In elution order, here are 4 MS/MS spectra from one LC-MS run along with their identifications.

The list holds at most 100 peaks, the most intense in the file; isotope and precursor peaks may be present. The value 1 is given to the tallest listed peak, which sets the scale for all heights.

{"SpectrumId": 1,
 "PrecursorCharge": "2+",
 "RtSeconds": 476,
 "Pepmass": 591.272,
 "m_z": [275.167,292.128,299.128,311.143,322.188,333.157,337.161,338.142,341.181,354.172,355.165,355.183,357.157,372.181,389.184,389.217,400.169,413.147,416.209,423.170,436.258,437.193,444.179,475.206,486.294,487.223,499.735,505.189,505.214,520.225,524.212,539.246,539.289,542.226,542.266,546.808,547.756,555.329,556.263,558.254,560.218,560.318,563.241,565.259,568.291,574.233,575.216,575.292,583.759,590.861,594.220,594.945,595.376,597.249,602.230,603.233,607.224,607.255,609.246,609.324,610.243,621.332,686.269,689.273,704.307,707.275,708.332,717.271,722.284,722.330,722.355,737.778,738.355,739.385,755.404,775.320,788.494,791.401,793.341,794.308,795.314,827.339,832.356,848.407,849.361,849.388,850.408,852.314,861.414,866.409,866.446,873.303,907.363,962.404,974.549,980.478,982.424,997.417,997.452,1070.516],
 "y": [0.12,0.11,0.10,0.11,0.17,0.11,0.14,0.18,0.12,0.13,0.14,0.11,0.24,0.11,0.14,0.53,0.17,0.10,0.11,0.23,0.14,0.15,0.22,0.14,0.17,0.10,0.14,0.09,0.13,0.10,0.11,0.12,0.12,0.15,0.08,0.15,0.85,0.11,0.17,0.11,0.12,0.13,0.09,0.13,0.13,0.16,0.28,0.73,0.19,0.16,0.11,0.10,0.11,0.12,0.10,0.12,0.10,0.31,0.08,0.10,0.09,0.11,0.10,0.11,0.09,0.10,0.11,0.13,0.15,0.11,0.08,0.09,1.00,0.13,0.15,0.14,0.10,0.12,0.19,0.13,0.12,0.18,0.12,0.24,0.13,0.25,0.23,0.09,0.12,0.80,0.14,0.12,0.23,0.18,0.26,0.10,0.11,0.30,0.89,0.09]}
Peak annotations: 275.167 (y(2)) | 389.217 (y(3)) | 575.292 (y(4)) | 738.355 (y(5)) | 866.409 (y(6)) | 997.452 (y(7)) | 547.756 (y(8)^2) | 607.255 (b(5)) | 793.341 (b(6)) | 907.363 (b(7)) | 372.181 (y(3)-NH3) | 849.388 (y(6)-NH3) | 539.246 (y(8)-NH3^2) | 775.320 (b(6)-H2O) | 357.157 (int. PMQ) | 423.170 (int. MQY) | 609.246 (int. MQYW)
Top candidate: SPMQYWNQK
Confidence: 99%
Calculated monoisotopic mass: 1180.5335 Da
Backbone bonds with an ion: 7 of 8
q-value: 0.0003
Species: Mus musculus
Stretches of unproven order: Q8-K9

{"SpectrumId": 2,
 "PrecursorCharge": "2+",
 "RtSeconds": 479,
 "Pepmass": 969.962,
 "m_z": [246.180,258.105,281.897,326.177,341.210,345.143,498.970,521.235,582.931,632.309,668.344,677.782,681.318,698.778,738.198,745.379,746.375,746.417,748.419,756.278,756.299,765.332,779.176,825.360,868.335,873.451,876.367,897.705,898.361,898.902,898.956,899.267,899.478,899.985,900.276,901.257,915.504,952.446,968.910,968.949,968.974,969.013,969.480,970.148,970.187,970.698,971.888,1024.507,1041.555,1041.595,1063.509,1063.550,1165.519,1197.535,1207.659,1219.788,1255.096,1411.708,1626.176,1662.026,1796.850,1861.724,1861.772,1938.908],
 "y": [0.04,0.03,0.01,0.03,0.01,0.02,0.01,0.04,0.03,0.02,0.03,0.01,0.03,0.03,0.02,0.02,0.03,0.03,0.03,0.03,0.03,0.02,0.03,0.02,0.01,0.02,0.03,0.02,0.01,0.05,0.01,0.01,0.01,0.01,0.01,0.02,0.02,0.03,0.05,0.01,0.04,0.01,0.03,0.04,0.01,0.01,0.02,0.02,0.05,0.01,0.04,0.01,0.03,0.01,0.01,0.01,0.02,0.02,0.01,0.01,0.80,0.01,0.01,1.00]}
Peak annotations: 246.180 (y(2)) | 1041.555 (y(9)) | 1796.850 (y(16)) | 681.318 (b(7)) | 898.361 (b(9)) | 1938.908 (p)
Top candidate: AAPPQESGC(+57.02)PAQLEEQVK
Confidence: 90%
Calculated monoisotopic mass: 1937.9153 Da
Backbone bonds with an ion: 4 of 17
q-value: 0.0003
Species: Mus musculus
Stretches of unproven order: P3-S7, G8-C9, P10-Q16, V17-K18

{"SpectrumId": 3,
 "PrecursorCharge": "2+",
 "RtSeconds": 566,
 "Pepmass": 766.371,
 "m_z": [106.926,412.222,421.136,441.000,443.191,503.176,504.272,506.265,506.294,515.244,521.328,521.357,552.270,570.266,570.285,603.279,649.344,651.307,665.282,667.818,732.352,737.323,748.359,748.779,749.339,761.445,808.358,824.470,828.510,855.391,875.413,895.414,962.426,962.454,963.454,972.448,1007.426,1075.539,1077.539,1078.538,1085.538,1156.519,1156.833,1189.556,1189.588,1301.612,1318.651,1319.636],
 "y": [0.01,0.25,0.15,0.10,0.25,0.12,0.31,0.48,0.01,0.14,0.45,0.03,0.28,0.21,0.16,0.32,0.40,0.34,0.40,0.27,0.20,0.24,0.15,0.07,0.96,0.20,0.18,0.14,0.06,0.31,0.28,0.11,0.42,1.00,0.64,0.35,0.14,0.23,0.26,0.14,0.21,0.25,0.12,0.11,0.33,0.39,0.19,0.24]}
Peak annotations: 506.265 (y(4)) | 749.339 (y(6)) | 962.454 (y(8)) | 1075.539 (y(9)) | 1189.588 (y(10)) | 1318.651 (y(11)) | 570.285 (b(5)) | 603.279 (y(5)-NH3) | 1301.612 (y(11)-NH3) | 651.307 (y(11)-NH3^2) | 552.270 (b(5)-H2O) | 895.414 (b(8)-NH3) | 963.454 (y(8) iso1)
Top candidate: NVENINVENPDFK
Confidence: 99%
Calculated monoisotopic mass: 1530.7314 Da
Backbone bonds with an ion: 6 of 12
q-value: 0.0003
Species: Mus musculus
Stretches of unproven order: N1-V2, N6-V7, E8-N9, P10-K13

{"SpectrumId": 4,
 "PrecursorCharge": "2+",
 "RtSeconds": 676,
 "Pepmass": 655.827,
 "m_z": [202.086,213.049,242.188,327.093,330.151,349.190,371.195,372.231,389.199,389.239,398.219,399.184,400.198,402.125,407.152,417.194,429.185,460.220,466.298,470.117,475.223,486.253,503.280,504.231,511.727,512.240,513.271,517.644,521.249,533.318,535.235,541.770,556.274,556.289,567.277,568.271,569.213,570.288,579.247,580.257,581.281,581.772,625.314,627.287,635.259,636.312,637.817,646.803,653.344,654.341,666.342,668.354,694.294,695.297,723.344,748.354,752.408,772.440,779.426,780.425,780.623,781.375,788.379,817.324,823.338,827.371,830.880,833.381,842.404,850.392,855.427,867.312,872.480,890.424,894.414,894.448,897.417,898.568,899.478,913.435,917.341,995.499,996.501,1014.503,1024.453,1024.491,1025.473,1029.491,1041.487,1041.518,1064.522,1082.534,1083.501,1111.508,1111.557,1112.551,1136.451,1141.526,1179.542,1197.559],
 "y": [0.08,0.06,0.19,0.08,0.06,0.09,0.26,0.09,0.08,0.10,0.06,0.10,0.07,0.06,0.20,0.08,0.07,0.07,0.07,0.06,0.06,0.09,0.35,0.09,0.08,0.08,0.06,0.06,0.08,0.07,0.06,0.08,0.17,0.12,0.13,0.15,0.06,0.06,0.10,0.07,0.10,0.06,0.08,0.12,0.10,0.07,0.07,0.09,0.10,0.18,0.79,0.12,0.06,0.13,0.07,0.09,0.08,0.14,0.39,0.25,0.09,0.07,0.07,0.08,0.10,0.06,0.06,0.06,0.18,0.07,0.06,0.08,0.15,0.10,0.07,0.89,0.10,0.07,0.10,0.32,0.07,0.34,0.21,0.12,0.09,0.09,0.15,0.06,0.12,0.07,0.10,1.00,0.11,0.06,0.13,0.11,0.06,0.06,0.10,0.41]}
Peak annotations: 389.239 (y(3)) | 503.280 (y(4)) | 666.342 (y(5)) | 779.426 (y(6)) | 894.448 (y(7)) | 995.499 (y(8)) | 1082.534 (y(9)) | 541.770 (y(9)^2) | 1197.559 (y(10)) | 417.194 (b(4)) | 486.253 (y(4)-NH3) | 1064.522 (y(9)-H2O) | 1179.542 (y(10)-H2O) | 399.184 (b(4)-H2O) | 627.287 (b(6)-H2O) | 389.199 (a(4)) | 407.152 (int. YNE) | 780.425 (y(6) iso1) | 996.501 (y(8) iso1)
Top candidate: LDSTDIYNELK
Confidence: 99%
Calculated monoisotopic mass: 1309.6402 Da
Backbone bonds with an ion: 8 of 10
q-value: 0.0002
Species: Mus musculus
Stretches of unproven order: E9-K11

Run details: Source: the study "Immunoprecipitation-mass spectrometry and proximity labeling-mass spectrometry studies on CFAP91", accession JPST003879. The sample was prepared from Mus musculus. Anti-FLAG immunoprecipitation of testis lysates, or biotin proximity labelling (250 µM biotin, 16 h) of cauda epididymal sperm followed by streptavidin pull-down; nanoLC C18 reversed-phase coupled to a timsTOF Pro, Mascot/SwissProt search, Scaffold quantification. Experimental condition: method: nanoLC-MS/MS, timsTOF Pro. enzyme=trypsin.